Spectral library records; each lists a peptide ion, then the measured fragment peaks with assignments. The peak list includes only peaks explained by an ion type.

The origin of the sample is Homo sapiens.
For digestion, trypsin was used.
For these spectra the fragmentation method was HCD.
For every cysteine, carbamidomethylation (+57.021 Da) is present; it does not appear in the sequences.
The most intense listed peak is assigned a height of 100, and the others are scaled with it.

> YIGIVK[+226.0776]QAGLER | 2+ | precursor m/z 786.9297
136.075 45 Imm-Y
143.118 12 int. IG-CO
171.112 7 int. IG
175.119 16 y1
249.159 71 a2
270.181 5 int. GIV
277.154 25 b2
284.196 4 int. IGI
304.161 9 y2
334.175 44 b3
417.245 5 y3
419.265 16 a4
447.260 6 b4
474.266 28 y4
483.238 6 int. K[+226.0776]Q
514.270 13 y7 2+
545.303 33 y5
555.292 4 y8-NH3 2+
563.804 22 y8 2+
582.309 3 int. VK[+226.0776]Q
620.349 4 y9 2+
624.353 5 int. GIVK[+226.0776]
648.857 6 y10 2+
656.335 6 y6-NH3
673.361 46 y6
705.398 3 y11 2+
900.500 3 b6
1009.523 1 y7-H2O
1010.509 3 y7-NH3
1027.533 72 y7
1109.572 3 y8-NH3
1126.601 83 y8
1239.686 11 y9
1279.685 3 y10-NH3
1296.708 100 y10
1409.798 2 y11
Confidence: 90%

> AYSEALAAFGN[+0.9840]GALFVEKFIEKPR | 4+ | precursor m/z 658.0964
120.081 100 Imm-F
136.075 38 Imm-Y
157.133 7 int. AL-CO
185.128 10 int. AL
207.112 35 a2
217.081 10 int. SE
235.107 10 b2
256.165 7 int. ALA
272.171 8 y2
288.118 20 int. SEA
301.114 4 int. GN[+0.9840]GA
322.139 3 b3
357.176 2 int. N[+0.9840]GAL
400.266 10 y3
401.203 3 int. SEAL
451.182 3 b4
522.218 5 b5
529.308 8 y4
573.337 5 y9 2+
635.303 5 b6
642.392 8 y5
646.871 14 y10 2+
688.329 4 b7-H2O
703.412 12 y11 2+
706.339 7 b7
767.441 17 y13 2+
767.943 18 y13 2+ M+1
789.460 15 y6
824.955 21 y14 2+
853.466 60 y15 2+
917.556 11 y7
926.999 19 y16 2+
962.518 11 y17 2+
1046.599 18 y8
1145.666 16 y9
1292.735 15 y10
1405.820 4 y11
Confidence: 98%